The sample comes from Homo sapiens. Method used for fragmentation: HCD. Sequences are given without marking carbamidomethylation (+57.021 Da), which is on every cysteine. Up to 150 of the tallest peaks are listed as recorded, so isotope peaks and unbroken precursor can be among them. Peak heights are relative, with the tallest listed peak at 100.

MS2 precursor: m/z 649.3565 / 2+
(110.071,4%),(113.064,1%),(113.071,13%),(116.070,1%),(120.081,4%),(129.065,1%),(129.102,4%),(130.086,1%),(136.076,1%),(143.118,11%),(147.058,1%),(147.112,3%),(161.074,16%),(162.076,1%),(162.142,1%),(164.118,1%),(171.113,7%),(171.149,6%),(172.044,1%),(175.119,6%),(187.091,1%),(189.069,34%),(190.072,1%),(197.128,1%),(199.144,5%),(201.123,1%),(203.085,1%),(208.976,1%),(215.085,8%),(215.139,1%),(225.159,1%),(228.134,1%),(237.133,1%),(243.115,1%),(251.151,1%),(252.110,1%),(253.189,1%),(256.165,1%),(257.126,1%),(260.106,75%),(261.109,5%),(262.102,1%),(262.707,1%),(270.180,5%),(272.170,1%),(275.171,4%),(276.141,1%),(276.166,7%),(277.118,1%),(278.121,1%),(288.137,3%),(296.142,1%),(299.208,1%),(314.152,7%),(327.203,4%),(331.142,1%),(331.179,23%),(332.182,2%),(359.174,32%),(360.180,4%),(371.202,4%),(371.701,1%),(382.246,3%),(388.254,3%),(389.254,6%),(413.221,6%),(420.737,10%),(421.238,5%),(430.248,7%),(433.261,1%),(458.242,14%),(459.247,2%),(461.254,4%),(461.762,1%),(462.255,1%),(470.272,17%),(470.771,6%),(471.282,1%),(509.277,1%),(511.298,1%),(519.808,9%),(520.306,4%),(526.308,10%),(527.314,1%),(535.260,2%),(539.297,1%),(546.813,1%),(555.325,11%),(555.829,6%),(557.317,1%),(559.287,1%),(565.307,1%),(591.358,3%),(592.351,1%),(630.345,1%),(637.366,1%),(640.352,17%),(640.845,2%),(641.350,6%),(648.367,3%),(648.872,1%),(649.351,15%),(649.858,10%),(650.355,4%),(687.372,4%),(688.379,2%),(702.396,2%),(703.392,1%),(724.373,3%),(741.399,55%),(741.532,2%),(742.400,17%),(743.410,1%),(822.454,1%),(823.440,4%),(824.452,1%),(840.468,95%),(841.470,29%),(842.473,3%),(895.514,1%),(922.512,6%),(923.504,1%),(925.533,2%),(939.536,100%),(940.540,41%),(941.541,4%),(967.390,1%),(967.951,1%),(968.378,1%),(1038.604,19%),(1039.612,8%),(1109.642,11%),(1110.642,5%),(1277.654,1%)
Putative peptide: GMAVVVTNHITR 99%
Modifications: none | Theoretical neutral mass: 1296.6972 Da | Protein: DNA repair protein RAD51 homolog 4 (RAD51D, O75771) | Protein's organism: Homo sapiens
Identified fragments: [(110.071, "Imm-H"), (143.118, "internal AV-CO"), (161.074, "a2"), (162.076, "a2 M+1"), (171.113, "internal AV"), (171.149, "internal VV-CO"), (175.119, "y1"), (189.069, "b2"), (190.072, "b2 M+1"), (197.128, "internal IT-H2O"), (199.144, "internal VV"), (201.123, "internal VT"), (203.085, "internal MA"), (215.139, "internal IT"), (251.151, "internal HI"), (252.110, "internal NH"), (260.106, "b3"), (261.109, "b3 M+1"), (270.180, "internal AVV"), (276.166, "y2"), (331.179, "a4"), (332.182, "a4 M+1"), (359.174, "b4"), (360.180, "b4 M+1"), (371.202, "y6++"), (371.701, "y6++ M+1"), (389.254, "y3"), (420.737, "y7++"), (421.238, "y7++ M+1"), (430.248, "a5"), (458.242, "b5"), (459.247, "b5 M+1"), (461.762, "y8-NH3++"), (470.272, "y8++"), (470.771, "y8++ M+1"), (509.277, "y4-NH3"), (519.808, "y9++"), (520.306, "y9++ M+1"), (526.308, "y4"), (527.314, "y4 M+1"), (539.297, "b6-H2O"), (546.813, "y10-NH3++"), (555.325, "y10++"), (555.829, "y10++ M+1"), (640.352, "y5"), (640.845, "p-NH3++"), (641.350, "y5 M+1"), (649.351, "p++"), (649.858, "p++ M+1"), (650.355, "p++ M+2"), (724.373, "y6-NH3"), (741.399, "y6"), (742.400, "y6 M+1"), (743.410, "y6 M+2"), (822.454, "y7-H2O"), (823.440, "y7-NH3"), (840.468, "y7"), (841.470, "y7 M+1"), (842.473, "y7 M+2"), (922.512, "y8-NH3"), (939.536, "y8"), (940.540, "y8 M+1"), (941.541, "y8 M+2"), (1038.604, "y9"), (1039.612, "y9 M+1"), (1109.642, "y10"), (1110.642, "y10 M+1")]